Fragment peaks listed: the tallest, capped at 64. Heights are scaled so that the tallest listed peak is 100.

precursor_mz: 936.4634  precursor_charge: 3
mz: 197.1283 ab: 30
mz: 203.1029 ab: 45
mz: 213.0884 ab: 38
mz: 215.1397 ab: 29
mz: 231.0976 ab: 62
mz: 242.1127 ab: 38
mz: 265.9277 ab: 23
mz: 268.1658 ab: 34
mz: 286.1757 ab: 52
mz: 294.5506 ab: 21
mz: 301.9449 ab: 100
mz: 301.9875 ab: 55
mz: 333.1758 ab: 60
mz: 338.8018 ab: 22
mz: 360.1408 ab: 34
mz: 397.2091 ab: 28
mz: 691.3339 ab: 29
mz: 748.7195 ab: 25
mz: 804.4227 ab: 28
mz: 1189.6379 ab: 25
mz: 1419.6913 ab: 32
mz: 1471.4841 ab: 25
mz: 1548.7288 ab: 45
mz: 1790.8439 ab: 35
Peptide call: ALTEETGTTIEIEDDGTVKIAATDGEK [90%]
Calculated monoisotopic mass: 2806.3608 Da | Error: +2.7 ppm | Explained intensity: 63% | Cleavages seen: 7 of 26 | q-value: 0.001 | Residues whose order the peaks leave open: A1-T3, E4-I10, E11-I12, G16-I20, A21-D24, G25-K27
Assigned peaks: int(TE) at 231.10, y3 at 333.18, b3 at 286.18, y15 at 1548.73, int(TT) at 203.10, int(TE-H2O) at 213.09, y17 at 1790.84, b3-H2O at 268.17, int(TEE) at 360.14, y14 at 1419.69, int(LT-H2O) at 197.13, y7 at 691.33, int(LT) at 215.14, b4-H2O at 397.21, y12 at 1189.64

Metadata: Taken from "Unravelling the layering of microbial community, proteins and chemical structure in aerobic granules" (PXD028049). The sample: organism: microbial community (aerobic granular sludge); extract: cation exchange resin layer extraction, protein. Protease: trypsin. Acquired on Q Exactive HF.